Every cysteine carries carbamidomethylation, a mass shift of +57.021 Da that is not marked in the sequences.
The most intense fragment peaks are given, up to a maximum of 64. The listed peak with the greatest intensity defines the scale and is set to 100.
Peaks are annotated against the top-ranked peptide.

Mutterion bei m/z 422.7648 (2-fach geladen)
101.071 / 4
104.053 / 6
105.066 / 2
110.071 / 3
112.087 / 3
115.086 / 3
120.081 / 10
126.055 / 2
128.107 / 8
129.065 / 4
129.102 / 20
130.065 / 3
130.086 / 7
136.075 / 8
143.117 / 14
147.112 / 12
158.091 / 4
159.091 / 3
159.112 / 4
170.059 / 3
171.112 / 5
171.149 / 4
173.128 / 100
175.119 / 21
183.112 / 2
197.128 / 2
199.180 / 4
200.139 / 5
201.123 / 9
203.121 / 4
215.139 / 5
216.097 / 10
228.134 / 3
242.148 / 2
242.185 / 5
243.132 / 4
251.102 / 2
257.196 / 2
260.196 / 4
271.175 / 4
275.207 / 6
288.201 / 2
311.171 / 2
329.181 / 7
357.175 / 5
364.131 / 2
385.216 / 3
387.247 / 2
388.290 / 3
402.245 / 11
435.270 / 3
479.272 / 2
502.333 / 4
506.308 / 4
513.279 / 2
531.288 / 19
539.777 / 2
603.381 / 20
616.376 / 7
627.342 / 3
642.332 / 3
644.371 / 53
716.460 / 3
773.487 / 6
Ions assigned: 603.381 y5, 129.102 y1-H2O, 147.112 y1, 130.086 y1-NH3, 275.207 y2, 773.487 y7, 101.071 a2, 502.333 y4, 129.065 b2, 388.290 y3, 716.460 y6, 387.247 y7(2+), 257.196 y2-H2O, 242.148 b3
Proposed peptides: {"AGITNLKK": "high, 90%"}
Mods: none | Precursor mass error: -3.3 ppm | Matched intensity: 19% | Bonds covered: 7 of 7 | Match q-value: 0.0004 | Taxon: Homo sapiens | Observed mass: 843.515 Da | Cleavage: one end was not made by the enzyme

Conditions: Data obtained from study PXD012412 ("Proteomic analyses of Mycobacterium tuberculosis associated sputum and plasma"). The study's record names Mycobacterium tuberculosis and Homo sapiens. Experimental condition: extract: FASP tryptic digest. The proteins had been digested by trypsin. Spectra were recorded on Q Exactive using HCD fragmentation.